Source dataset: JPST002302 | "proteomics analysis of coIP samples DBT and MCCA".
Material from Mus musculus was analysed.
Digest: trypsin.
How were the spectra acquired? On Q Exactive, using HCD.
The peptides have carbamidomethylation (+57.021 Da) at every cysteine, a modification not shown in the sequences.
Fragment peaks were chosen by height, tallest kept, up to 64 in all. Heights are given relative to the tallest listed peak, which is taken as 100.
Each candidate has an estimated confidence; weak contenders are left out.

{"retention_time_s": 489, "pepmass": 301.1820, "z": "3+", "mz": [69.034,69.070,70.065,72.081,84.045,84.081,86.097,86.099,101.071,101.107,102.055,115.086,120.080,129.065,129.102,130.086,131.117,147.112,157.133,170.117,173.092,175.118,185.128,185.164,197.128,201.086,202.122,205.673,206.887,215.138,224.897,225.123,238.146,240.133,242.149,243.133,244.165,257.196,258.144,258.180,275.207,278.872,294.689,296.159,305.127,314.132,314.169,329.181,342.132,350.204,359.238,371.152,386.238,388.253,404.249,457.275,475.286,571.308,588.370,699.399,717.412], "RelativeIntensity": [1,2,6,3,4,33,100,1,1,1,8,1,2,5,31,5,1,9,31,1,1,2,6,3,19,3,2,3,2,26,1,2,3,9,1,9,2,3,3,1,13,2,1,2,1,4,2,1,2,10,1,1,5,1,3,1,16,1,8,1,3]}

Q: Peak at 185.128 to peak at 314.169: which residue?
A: Gap of 129.041 observed, consistent with residue mass 129.043 for glutamate (E).

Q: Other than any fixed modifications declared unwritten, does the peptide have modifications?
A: Negative.

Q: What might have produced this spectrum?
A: ALEIAEKK, 99%

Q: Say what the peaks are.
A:
84.045 imm E-H2O
84.081 imm K-NH3
86.097 imm L/I
101.107 imm K
102.055 imm E
129.102 y1-H2O
130.086 y1-NH3
147.112 y1
157.133 a2
173.092 internal AE-CO
185.128 b2
201.086 internal AE
215.138 internal LE-CO
225.123 internal LE-H2O
238.146 y4++
240.133 internal EK-H2O
243.133 internal LE
257.196 y2-H2O
258.144 internal EK
258.180 y2-NH3
275.207 y2
294.689 y5++
296.159 b3-H2O
314.169 b3
329.181 internal AEK
350.204 y6-H2O++
386.238 y3-H2O
404.249 y3
457.275 y4-H2O
475.286 y4
588.370 y5
699.399 y6-H2O
717.412 y6